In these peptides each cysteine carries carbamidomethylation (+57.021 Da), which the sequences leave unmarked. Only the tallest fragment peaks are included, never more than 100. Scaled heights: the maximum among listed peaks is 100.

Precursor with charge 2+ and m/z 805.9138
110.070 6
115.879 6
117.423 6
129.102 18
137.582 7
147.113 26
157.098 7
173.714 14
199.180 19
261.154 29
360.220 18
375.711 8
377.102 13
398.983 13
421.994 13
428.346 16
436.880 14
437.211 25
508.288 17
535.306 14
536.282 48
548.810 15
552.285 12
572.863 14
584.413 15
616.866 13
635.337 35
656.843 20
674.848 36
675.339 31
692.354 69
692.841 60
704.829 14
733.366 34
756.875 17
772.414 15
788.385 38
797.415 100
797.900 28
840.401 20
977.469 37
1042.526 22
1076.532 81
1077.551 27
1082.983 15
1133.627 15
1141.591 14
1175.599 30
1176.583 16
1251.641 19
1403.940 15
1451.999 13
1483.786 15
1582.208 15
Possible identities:
- VQAHVVHFTTNTEK 99%
Monoisotopic mass: 1609.8213 Da
Error: -5.1 ppm
Share of listed intensity explained: 37%
Backbone bonds with an ion: 7 of 13
Order taken from the database: V1-Q2, F8-E13
Ions assigned: 110.070 [imm. H], 129.102 [y1-H2O], 147.113 [y1], 535.306 [b5], 552.285 [b10-NH3(2+)], 656.843 [y11(2+)], 675.339 [y6-H2O], 692.354 [y12(2+)], 797.415 [precursor-NH3(2+)], 840.401 [y7], 977.469 [y8], 1076.532 [y9], 1175.599 [y10]

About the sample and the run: Conditions of this sample: run type: standard. Which fragmentation method? HCD. The sample consists of synthetic peptides.